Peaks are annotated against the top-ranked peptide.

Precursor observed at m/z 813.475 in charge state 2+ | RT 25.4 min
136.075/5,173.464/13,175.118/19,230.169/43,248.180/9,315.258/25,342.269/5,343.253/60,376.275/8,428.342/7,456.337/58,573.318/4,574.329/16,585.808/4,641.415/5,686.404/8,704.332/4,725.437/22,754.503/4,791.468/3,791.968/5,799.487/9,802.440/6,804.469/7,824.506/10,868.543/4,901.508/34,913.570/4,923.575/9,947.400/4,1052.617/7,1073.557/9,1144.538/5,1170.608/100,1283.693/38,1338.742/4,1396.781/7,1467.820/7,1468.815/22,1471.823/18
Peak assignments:
y11	1170.61
b1	343.25
b2	456.34
tag ion	230.17
y12	1283.69
y8	901.51
a1	315.26
b5	725.44
y1	175.12
y5	574.33
b6	824.51
y10	1073.56
b7	923.58
b8	1052.62
a2	428.34
precursor-H2O++	804.47
y7	802.44
b11	1338.74
y11++	585.81
Ranked matches:
1) (+229.16)-ILPGDVVEGTQLR	0.99
Molecular formula: C69[13C]4H125N18[15N]O22; Calculated mass: 1624.9351 Da; Share of listed intensity explained: 76%; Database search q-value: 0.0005; Protein: Delta(14)-sterol reductase (CTHT_0022090, G0S405); Protein's organism: Chaetomium thermophilum; Observed mass: 1624.935 Da

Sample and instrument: This sample is of Thermochaetoides thermophila origin. The proteins were cleaved with trypsin. Peptides were fragmented with HCD and the spectra were recorded on Q Exactive Plus.